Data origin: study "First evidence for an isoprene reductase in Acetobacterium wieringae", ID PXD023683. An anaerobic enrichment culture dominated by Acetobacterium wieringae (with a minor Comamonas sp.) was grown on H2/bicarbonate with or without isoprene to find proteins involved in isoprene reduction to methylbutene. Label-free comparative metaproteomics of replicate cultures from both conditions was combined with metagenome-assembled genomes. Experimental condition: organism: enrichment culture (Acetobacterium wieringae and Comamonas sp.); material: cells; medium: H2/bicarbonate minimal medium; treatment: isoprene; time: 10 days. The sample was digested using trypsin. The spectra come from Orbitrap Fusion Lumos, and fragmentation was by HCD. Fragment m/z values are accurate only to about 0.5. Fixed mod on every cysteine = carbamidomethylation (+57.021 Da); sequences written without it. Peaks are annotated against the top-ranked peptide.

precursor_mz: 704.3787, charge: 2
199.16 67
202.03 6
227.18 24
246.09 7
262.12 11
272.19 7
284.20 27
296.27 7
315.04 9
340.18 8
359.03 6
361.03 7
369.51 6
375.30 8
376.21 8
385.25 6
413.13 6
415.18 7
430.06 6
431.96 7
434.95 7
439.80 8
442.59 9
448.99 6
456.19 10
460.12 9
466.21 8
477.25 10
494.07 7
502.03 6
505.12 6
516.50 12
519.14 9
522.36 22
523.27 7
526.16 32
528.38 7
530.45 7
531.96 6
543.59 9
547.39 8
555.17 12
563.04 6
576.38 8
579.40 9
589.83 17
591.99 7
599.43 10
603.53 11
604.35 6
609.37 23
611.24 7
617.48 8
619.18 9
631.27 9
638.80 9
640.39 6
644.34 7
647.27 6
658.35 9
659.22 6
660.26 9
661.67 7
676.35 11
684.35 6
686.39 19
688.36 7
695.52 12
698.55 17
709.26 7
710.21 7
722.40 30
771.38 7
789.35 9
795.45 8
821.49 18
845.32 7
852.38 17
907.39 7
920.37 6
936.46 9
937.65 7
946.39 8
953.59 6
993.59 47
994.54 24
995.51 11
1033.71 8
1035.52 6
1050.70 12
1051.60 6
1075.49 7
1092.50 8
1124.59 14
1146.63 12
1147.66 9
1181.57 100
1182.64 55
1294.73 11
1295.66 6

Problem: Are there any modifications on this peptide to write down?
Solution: None.

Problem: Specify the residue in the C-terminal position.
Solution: It is lysine (K).

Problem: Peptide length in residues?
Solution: The peptide is 13 residues long.

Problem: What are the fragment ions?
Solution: 262.12 (y2+ +DK), 375.30 (y3+ +I), 522.36 (y4+ +F), 609.37 (y5+ +S), 722.40 (y6+ +L), 821.49 (y7+ +V), 936.46 (y8+ +D), 993.59 (y9+ +G), 1124.59 (y10+ +M), 1181.57 (y11+ +G), 1294.73 (y12+ +L), 227.18 (b2+ +IL), 284.20 (b3+ +G), 415.18 (b4+ +M), 686.39 (b7+ +GDV), 1146.63 (b11+), 199.16 (a2+), 658.35 (a7+), 695.52 (precursor-H2O++), 523.27 (y4+ isotope), 937.65 (y8+ isotope), 994.54 (y9+ isotope), 1147.66 (b11+ isotope), 1182.64 (y11+ isotope), 1295.66 (y12+ isotope)

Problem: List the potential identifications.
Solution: ILGMGDVLSFIDK (near certain, 99%)

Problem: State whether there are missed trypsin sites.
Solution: No.

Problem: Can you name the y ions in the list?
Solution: y2, y3, y4, y5, y6, y7, y8, y9, y10, y11 and y12.

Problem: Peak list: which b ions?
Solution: b2, b3, b4, b7 and b11.